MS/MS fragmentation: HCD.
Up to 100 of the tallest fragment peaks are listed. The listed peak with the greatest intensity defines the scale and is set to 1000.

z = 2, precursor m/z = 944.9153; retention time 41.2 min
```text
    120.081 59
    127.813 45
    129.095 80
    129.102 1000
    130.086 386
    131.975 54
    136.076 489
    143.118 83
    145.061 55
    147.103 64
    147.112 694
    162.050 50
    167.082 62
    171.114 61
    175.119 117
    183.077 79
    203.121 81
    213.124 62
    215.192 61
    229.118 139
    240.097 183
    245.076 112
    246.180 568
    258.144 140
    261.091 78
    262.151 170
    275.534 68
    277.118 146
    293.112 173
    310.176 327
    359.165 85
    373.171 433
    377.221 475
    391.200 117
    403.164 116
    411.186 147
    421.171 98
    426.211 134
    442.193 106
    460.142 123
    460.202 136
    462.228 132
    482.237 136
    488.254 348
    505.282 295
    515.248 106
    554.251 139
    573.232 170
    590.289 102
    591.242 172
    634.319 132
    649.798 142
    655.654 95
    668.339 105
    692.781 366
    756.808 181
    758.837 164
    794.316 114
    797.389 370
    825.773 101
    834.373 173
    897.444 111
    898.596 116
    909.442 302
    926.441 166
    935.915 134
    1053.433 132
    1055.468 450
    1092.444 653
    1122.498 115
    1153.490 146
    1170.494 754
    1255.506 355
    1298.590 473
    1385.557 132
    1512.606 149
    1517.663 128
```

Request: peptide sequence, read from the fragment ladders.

The precursor ion (m/z 944.9153, charge 2+) has a neutral mass of 1887.816 Da.

The y ions, taken from the C-terminus, build up from water plus a proton (19.018):
y1 147.112: +128.094 = K
y2 246.180: +99.068 = V
y3 377.221: +131.041 = M
y4 505.282: +128.061 = Q
y5 634.319: +129.037 = E
y6 797.389: +163.070 = Y
y8 1055.468: +258.079 = perhaps E + E
y9 1170.494: +115.026 = D
y10 1298.590: +128.096 = K
Remaining mass between the last y ion and MH+: 590.23 = an open gap

b ladder as read from the N-terminus, with a proton (1.007) as the base:
b2 145.061: +144.054 = a gap, perhaps G + S
b3 258.144: +113.083 = L/I
b4 373.171: +115.027 = D
b5 460.202: +87.031 = S
b6 591.242: +131.040 = M
b8 834.373: +243.131 = a gap, perhaps D + K, or R + S
b10 1092.444: +258.071 = perhaps E + E
b11 1255.506: +163.062 = Y
b13 1512.606: +257.100 = a gap, perhaps A + W, or C(+57.02) + P, or E + Q
Remaining mass between the last b ion and MH+ - H2O: 358.21 = an open gap

Putting the steps together: <144.054>LDSMKD<258.071>YEQMVK. This is not a full sequence. Any L could be I.

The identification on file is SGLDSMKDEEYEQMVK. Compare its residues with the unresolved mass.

SG accounts for the 144.054 gap (calc. 144.053).
EE accounts for the 258.071 gap (calc. 258.085).
Peptide mass: 1887.823 Da (calculated).

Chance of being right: 99%
Fragment matches: y1-18 = 129.102 | y1-17 = 130.086 | Imm-Y = 136.076 | GL-28 internal = 143.118 | b2 = 145.061 | y1 = 147.112 | GL internal = 171.114 | LD internal = 229.118 | DE internal = 245.076 | y2 = 246.180 | b3 = 258.144 | EY internal = 293.112 | b4 = 373.171 | y3 = 377.221 | YEQ internal = 421.171 | b5-18 = 442.193 | b5 = 460.202 | y4-17 = 488.254 | y4 = 505.282 | b6-18 = 573.232 | b6 = 591.242 | y5 = 634.319 | y10^2 = 649.798 | b12^2 = 692.781 | b13^2 = 756.808 | y12^2 = 758.837 | y6 = 797.389 | b8 = 834.373 | prec-18^2 = 935.915 | y8 = 1055.468 | b10 = 1092.444 | y9 = 1170.494 | b11 = 1255.506 | y10 = 1298.590 | b13 = 1512.606